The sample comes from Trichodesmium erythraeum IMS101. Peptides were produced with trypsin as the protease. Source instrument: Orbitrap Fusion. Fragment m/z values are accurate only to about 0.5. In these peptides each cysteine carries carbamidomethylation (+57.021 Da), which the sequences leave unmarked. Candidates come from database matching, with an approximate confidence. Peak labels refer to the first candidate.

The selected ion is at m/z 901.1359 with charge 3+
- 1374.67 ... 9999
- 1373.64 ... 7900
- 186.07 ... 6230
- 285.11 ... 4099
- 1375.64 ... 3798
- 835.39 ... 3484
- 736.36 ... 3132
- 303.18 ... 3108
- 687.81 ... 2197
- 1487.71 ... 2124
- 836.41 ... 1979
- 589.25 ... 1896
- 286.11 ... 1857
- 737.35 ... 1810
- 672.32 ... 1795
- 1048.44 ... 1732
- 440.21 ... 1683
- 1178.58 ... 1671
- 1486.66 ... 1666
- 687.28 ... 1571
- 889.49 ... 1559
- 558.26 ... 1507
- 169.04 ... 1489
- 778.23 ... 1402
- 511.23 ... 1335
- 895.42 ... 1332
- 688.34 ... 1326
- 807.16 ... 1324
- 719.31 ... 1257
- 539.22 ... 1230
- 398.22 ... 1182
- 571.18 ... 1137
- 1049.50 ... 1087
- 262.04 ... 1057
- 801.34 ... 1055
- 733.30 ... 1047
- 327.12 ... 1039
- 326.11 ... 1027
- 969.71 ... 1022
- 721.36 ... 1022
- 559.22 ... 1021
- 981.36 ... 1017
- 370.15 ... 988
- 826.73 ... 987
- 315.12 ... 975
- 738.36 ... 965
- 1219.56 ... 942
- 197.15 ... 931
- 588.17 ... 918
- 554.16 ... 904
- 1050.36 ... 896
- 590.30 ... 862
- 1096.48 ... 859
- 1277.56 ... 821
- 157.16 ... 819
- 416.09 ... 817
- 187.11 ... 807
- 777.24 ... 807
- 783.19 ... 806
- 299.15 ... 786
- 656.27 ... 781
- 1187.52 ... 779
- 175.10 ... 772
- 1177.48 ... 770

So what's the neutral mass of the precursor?
Result 2700.386 Da; calc: (m/z − 1.00728) × 3.

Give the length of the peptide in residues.
It has 24 residues.

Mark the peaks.
mz,ion
175.10,y1 +R
303.18,y2 +K
589.25,y5 +NGD
736.36,y6 +F
835.39,y7 +V
1048.44,y9 +NV
1177.48,y10 +E
1373.64,y12 +PV
687.81,y12++
1486.66,y13 +I
1096.48,y19++
186.07,b2 +GQ
285.11,b3 +V
398.22,b4 +I
511.23,b5 +L
571.18,y5-H2O
719.31,y6-NH3
169.04,b2-NH3
370.15,a4
1187.52,a11
895.42,precursor-H2O+++
590.30,y5 M+1
836.41,y7 M+1
1049.50,y9 M+1

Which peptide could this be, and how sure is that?
GQVILENM[Oxidation]NTVIPVENVVFNGDKR, probability 99%

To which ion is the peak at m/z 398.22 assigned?
The m/z 398.22 peak is b4, meaning the first 4 residues (GQVI), charge 1+.

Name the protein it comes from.
Hemolysin-type calcium-binding region (Tery_2055, Q113M8), residues 416 to 439.

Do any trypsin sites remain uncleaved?
Missed sites: 1, after K23.